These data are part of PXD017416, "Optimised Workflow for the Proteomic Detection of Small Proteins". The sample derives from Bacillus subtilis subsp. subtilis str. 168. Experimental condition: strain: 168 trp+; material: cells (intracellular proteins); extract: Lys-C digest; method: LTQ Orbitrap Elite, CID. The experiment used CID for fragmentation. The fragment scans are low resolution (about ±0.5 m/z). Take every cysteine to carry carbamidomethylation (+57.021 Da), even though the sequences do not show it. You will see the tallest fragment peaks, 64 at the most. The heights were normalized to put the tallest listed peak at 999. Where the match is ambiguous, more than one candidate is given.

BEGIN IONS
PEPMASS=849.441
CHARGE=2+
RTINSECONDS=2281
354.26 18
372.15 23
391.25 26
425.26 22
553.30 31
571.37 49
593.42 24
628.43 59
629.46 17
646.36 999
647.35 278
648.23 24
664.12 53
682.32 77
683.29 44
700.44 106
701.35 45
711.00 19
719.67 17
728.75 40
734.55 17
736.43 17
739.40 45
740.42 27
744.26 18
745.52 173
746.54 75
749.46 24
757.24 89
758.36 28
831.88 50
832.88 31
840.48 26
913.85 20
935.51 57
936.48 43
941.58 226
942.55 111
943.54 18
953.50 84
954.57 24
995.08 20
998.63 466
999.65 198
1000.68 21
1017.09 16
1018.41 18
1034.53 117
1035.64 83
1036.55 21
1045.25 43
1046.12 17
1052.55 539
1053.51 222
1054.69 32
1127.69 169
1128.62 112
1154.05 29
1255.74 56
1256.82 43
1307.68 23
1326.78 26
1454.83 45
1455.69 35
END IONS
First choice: ELEAQEGPVVPGTFPK (prob. 0.99)
Modified residues: none
Calculated mass: 1696.8672 Da
Explained intensity: 87%
Source protein: Manganese catalase (ydbD, P80878)
Taxon: Bacillus subtilis
Neutral mass: 1696.867 Da
Order taken from the database: E1-E3, P8-V9, P11-T13, P15-K16
What each peak is: 646.36 is y6; 1052.55 is b10; 998.63 is y10; 647.35 is y6 13C; 941.58 is y9; 1053.51 is b10 13C; 999.65 is y10 13C; 745.52 is y7; 1127.69 is y11; 1034.53 is b10-H2O; 1128.62 is y11 13C; 942.55 is y9 13C; 700.44 is b6; 757.24 is b7; 953.50 is b9; 1035.64 is b10-H2O 13C; 682.32 is b6-H2O; 746.54 is y7 13C; 935.51 is b9-H2O; 1255.74 is y12; 664.12 is y13++; 571.37 is b5; 1454.83 is b14; 739.40 is b7-H2O; 701.35 is b6 13C; 1256.82 is y12 13C; 1455.69 is b14 13C; 553.30 is b5-H2O; 758.36 is b7 13C; 391.25 is y3; 1326.78 is y13; 840.48 is prec-H2O++; 954.57 is b9 13C; 1307.68 is b13; 372.15 is b3; 425.26 is b4-H2O; 354.26 is b3-H2O